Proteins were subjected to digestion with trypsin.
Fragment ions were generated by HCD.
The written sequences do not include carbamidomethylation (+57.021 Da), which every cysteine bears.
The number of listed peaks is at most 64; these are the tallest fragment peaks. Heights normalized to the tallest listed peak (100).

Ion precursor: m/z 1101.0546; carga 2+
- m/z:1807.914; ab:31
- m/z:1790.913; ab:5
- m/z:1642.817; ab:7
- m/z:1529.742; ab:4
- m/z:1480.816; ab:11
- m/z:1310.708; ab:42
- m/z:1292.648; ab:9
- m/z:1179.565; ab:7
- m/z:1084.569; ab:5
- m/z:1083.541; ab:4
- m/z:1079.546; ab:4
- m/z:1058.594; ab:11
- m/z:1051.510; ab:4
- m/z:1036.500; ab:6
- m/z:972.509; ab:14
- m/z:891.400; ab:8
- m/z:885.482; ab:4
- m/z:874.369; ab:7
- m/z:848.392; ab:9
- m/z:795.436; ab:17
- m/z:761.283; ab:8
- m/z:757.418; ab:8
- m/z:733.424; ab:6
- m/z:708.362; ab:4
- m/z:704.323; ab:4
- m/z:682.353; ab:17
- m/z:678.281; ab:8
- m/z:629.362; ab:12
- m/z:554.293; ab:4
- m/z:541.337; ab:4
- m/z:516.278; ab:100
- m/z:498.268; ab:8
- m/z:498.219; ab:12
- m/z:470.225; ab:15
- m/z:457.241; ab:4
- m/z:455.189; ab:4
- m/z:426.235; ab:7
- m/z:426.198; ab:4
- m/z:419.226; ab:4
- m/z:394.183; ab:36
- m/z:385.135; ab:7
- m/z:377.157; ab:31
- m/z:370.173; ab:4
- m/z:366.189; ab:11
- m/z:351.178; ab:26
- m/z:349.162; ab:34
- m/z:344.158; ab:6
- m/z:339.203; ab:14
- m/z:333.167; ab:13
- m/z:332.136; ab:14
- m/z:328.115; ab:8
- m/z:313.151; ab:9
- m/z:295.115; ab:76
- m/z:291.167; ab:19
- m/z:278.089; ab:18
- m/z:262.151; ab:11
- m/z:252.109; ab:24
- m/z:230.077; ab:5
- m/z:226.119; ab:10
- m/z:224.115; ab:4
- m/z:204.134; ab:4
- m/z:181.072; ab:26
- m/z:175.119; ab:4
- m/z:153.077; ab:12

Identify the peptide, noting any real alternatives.
- (carb)-HNVPDDGLPLQSQQLPQSGK 0.99

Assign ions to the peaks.
| m/z | ion |
|---|---|
| 153.077 | a1 |
| 181.072 | b1 |
| 204.134 | y2 |
| 226.119 | int(PQ) |
| 278.089 | b2-NH3 |
| 291.167 | y3 |
| 295.115 | b2 |
| 313.151 | int(PQS) |
| 328.115 | int(PDD) |
| 339.203 | int(PLQ) |
| 344.158 | int(QSQ) |
| 366.189 | a3 |
| 370.173 | int(PQSG) |
| 377.157 | b3-NH3 |
| 385.135 | int(PDDG) |
| 394.183 | b3 |
| 419.226 | y4 |
| 426.198 | int(NVPD) |
| 426.235 | int(PLQS) |
| 457.241 | int(LQSQ) |
| 498.219 | int(PDDGL) |
| 498.268 | y5-H2O |
| 516.278 | y5 |
| 554.293 | int(PLQSQ) |
| 629.362 | y6 |
| 682.353 | int(PLQSQQ) |
| 757.418 | y7 |
| 761.283 | b7-NH3 |
| 874.369 | b8-NH3 |
| 885.482 | y8 |
| 891.400 | b8 |
| 972.509 | y9 |
| 1310.708 | y12 |
| 1480.816 | y14 |
| 1807.914 | y17 |

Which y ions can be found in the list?
y2, y3, y4, y5, y6, y7, y8, y9, y12, y14 and y17.

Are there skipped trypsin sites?
No.

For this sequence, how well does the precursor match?
The m/z calculates to 1101.0509, so the error is +3.4 ppm.

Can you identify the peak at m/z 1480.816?
You are looking at y14 at m/z 1480.816, which corresponds to the last 14 residues (GLPLQSQQLPQSGK), charge 1+.